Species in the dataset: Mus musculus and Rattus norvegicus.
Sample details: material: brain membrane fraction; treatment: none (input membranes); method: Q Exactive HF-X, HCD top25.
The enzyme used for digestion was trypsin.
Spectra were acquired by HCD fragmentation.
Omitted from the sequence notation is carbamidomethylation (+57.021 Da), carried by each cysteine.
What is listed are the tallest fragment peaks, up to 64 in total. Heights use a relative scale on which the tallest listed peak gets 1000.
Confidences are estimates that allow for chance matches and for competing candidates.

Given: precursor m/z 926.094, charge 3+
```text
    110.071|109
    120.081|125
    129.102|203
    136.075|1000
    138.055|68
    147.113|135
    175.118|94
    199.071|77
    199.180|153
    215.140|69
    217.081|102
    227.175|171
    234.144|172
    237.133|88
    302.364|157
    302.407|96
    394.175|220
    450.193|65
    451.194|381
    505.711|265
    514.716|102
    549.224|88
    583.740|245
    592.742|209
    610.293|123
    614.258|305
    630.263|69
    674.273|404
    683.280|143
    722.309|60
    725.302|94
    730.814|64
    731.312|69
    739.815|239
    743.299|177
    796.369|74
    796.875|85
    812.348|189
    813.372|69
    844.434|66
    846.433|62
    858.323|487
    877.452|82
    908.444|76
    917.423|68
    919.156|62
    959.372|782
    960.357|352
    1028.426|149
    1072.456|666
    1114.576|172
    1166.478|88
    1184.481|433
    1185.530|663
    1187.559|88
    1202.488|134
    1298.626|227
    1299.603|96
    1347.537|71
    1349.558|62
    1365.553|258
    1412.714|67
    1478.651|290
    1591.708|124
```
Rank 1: HVTSNASDSESSYLILITDEYGCSK
Confidence in the match: 0.99
Could also be: none in contention
Modified residues: only the fixed ones; Monoisotopic mass: 2775.2545 Da; Bond coverage: 18 of 24; Observed mass: 2775.260 Da; Order not shown by the fragments: H1-V2, T3-A6, S7-D8
Explained peaks: {"imm(H)": 110.071, "y1-H2O": 129.102, "imm(Y)": 136.075, "y1": 147.113, "internal SE-H2O": 199.071, "internal LI-CO": 199.180, "internal IT": 215.140, "internal SE": 217.081, "internal LI": 227.175, "y2": 234.144, "b2": 237.133, "y3": 394.175, "b9^2+": 450.193, "y4": 451.194, "b10-H2O^2+": 505.711, "b10^2+": 514.716, "b11-H2O^2+": 549.224, "b12-H2O^2+": 592.742, "b6": 610.293, "y5": 614.258, "b13-H2O^2+": 674.273, "b13^2+": 683.280, "b14-H2O^2+": 730.814, "b14-NH3^2+": 731.312, "b14^2+": 739.815, "y6": 743.299, "b15^2+": 796.369, "b15^2+ isotope": 796.875, "b8": 812.348, "y7": 858.323, "y8": 959.372, "b10": 1028.426, "y9": 1072.456, "b12-H2O": 1184.481, "y10": 1185.530, "b12": 1202.488, "y11": 1298.626, "b13-H2O": 1347.537, "b13": 1365.553, "b14": 1478.651, "b15": 1591.708}